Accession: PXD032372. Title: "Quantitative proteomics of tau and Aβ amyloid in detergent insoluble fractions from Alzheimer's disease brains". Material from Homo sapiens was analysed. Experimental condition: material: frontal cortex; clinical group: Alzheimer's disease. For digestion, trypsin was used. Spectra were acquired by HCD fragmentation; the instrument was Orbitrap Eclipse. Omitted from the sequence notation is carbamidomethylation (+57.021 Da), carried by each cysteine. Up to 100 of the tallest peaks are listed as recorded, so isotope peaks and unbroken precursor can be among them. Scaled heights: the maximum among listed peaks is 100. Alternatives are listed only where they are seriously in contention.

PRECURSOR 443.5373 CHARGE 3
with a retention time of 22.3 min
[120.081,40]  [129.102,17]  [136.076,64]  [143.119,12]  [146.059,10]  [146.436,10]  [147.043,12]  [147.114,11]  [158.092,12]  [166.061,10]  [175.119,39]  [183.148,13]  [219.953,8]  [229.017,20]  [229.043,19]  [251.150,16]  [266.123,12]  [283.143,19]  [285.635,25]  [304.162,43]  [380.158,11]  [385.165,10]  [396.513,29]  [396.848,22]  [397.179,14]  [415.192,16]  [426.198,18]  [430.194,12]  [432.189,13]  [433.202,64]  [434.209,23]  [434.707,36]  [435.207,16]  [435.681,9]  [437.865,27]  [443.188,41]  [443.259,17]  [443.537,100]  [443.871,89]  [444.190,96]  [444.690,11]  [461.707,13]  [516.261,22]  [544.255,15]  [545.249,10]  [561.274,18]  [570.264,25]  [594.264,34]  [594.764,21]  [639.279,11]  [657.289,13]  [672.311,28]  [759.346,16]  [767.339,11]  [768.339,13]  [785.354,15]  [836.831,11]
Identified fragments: -
Call: none found